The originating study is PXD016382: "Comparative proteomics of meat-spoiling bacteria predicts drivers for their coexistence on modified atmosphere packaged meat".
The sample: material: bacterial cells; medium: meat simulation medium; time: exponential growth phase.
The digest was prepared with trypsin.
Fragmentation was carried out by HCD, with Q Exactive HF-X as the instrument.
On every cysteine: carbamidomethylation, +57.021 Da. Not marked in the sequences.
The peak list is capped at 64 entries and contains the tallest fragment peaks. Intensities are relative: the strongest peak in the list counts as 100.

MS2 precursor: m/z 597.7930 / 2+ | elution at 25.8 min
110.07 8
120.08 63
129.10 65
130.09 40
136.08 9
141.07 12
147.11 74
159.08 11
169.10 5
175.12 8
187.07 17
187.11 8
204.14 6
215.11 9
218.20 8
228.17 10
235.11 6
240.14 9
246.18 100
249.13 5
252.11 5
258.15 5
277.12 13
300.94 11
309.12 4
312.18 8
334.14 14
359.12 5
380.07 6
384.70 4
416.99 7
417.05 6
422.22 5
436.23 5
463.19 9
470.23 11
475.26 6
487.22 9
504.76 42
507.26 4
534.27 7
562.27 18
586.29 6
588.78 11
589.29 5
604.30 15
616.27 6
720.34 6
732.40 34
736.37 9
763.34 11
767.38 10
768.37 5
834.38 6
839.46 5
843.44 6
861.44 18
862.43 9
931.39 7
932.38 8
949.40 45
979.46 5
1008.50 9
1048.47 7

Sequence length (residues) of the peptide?
The peptide has 10 residues.

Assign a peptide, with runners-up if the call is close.
ADFEKENDVK
Confidence in the match: near certain

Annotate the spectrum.
  120.08 immonium F
  129.10 y1-H2O
  130.09 y1-NH3
  147.11 y1
  159.08 a2
  187.07 b2
  187.11 int. DV-CO
  215.11 int. DV
  228.17 y2-H2O
  240.14 int. EK-H2O
  246.18 y2
  249.13 int. FE-CO
  258.15 int. EK
  277.12 int. FE
  334.14 b3
  359.12 int. END
  422.22 y7-H2O(2+)
  463.19 b4
  475.26 y4
  487.22 int. KEND
  504.76 y8(2+)
  562.27 y9(2+)
  586.29 y5-H2O
  588.78 prec-H2O(2+)
  604.30 y5
  732.40 y6
  834.38 b7
  843.44 y7-H2O
  861.44 y7
  931.39 b8-H2O
  932.38 b8-NH3
  949.40 b8
  1008.50 y8
  1048.47 b9

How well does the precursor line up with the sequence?
The theoretical m/z is 597.7855, which gives an error of +12.6 ppm.

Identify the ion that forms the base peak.
The peak at m/z 246.18 comes from y2, that is, the last 2 residues (VK), charge 1+.

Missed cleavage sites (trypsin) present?
After K5; 1 in total.

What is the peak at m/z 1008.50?
The ion y8 gives the peak at m/z 1008.50; it corresponds to the last 8 residues (FEKENDVK), charge 1+.